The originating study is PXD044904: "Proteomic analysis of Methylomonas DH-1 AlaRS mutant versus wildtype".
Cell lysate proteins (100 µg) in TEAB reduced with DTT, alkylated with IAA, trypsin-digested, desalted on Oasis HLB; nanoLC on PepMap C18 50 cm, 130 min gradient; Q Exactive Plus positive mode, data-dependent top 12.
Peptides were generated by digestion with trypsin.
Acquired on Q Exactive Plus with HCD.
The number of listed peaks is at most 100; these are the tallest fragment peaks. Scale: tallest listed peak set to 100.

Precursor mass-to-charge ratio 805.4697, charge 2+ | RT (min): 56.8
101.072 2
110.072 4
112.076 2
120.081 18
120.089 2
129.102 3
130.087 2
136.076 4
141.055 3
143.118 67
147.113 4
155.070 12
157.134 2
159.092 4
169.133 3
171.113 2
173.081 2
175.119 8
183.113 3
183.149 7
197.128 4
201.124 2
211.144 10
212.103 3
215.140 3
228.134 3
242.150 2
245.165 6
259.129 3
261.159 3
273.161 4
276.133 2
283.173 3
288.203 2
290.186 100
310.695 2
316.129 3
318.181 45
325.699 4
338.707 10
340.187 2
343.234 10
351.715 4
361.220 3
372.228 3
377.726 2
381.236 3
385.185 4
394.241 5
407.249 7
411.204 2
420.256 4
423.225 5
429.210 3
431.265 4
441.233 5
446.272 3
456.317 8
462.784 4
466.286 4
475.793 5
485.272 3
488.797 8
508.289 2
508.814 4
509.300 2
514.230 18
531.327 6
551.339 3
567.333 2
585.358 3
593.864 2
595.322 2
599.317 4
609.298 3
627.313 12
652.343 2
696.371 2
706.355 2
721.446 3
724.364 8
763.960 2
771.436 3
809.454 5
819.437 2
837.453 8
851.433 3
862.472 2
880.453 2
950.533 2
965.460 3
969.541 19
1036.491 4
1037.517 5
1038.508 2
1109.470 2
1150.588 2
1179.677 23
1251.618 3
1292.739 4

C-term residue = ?
Lysine, K.

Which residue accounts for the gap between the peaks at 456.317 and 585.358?
A difference of 129.041 is observed; it matches glutamate (E), residue mass 129.043.

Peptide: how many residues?
Peptide length = 13 residues.

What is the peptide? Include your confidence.
  [Carbamidomethyl]-LFLPLPTWELPVK [good, 85%]

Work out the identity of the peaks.
120.081: imm. F, 129.102: y1-H2O, 130.087: y1-NH3, 143.118: a1, 147.113: y1, 159.092: imm. W, 169.133: int PV-CO, 171.113: b1, 183.149: int LP-CO, 197.128: int PV, 211.144: int LP, 261.159: int FL, 290.186: a2, 316.129: int WE, 318.181: b2, 340.187: int ELP, 343.234: y3, 385.185: int PTW, 411.204: int WEL-H2O, 429.210: int WEL, 431.265: b3, 456.317: y4, 485.272: y8 2+, 514.230: int PTWE, 585.358: y5, 595.322: int PLPTW, 627.313: int PTWEL, 724.364: int PLPTWE, 771.436: y6, 969.541: y8, 1179.677: y10

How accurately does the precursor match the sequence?
Theoretical m/z = 805.4713, thus error = -1.9 ppm.